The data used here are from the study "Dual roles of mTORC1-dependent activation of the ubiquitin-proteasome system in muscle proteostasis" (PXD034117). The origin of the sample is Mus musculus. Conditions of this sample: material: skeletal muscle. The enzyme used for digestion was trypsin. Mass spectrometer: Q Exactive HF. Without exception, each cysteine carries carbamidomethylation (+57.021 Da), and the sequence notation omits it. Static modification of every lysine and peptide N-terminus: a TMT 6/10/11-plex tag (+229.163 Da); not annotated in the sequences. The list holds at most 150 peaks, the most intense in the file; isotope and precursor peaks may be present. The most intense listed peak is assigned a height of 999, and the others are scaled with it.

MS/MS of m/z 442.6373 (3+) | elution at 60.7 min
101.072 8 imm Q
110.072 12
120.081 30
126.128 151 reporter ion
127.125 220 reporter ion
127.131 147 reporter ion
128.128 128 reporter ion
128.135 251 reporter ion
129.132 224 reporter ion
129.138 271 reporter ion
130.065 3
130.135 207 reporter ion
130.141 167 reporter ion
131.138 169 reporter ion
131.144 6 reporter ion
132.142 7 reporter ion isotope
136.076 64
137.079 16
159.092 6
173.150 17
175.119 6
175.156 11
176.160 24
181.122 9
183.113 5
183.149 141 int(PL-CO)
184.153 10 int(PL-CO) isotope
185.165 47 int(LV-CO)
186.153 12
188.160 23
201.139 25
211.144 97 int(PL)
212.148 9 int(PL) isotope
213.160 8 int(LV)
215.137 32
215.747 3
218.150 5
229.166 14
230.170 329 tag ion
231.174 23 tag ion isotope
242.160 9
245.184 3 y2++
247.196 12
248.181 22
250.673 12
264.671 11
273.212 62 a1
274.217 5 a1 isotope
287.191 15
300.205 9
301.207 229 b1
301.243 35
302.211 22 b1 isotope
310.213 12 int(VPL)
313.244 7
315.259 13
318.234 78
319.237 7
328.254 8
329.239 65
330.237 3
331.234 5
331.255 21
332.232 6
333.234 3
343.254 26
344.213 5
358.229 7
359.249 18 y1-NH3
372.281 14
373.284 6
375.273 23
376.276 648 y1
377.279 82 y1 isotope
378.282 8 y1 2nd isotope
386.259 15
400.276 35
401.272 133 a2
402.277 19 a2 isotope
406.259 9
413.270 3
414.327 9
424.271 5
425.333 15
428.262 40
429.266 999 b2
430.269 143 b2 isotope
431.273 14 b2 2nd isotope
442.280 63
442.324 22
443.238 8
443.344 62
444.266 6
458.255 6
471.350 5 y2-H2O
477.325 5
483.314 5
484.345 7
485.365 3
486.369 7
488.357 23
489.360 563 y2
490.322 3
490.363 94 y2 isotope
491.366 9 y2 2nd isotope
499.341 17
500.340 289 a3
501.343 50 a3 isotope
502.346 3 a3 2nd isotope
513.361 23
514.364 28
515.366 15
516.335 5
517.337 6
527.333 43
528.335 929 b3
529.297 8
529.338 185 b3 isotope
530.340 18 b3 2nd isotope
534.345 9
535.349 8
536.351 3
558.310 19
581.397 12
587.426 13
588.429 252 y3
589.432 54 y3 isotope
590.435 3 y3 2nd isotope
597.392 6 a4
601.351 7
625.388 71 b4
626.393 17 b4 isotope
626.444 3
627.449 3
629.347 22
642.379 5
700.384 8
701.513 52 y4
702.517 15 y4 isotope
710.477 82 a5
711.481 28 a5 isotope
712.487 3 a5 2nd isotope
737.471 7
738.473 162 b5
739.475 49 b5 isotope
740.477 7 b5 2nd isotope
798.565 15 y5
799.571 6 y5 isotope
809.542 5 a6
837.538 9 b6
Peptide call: AQVPLVIK - 0.99
Formula: C57[13C]8H114N12[15N]2O14
Monoisotopic mass: 1324.8848 Da
Bonds covered: 7 of 7
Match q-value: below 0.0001
Protein match: Cullin-associated NEDD8-dissociated protein 2 (Cand2, Q6ZQ73)
Position in protein: 431-438
Order not shown by the fragments: none